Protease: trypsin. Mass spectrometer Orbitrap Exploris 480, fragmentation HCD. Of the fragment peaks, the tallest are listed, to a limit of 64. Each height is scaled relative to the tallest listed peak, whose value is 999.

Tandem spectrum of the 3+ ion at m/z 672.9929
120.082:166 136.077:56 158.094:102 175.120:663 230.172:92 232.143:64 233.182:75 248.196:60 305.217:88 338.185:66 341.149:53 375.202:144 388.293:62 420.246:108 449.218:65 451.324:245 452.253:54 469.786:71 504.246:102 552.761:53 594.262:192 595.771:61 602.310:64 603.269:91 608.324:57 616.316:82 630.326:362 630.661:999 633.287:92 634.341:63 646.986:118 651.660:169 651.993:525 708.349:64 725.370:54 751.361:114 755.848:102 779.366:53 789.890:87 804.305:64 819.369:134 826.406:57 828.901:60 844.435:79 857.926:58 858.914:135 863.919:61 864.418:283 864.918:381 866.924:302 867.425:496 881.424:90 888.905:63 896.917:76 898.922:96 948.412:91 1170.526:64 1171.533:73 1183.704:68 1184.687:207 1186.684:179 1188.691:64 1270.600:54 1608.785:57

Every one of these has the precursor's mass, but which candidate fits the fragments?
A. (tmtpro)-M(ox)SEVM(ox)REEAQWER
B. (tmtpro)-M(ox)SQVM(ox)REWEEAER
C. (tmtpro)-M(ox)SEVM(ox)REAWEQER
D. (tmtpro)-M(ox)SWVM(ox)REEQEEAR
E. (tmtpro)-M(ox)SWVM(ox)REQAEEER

B. In terms of matched b and y ions, the counts are 2 for A, 8 for B, 3 for C, 5 for D and 4 for E.

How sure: very high, 99%
Peak assignments: 158.094 is y(1)-NH3, 175.120 is y(1), 305.217 is tag ion, 375.202 is y(3), 452.253 is b(1), 504.246 is y(4), 552.761 is y(8)²⁺, 633.287 is y(5), 651.660 is parent-CH4SO³⁺, 819.369 is y(6), 948.412 is y(7)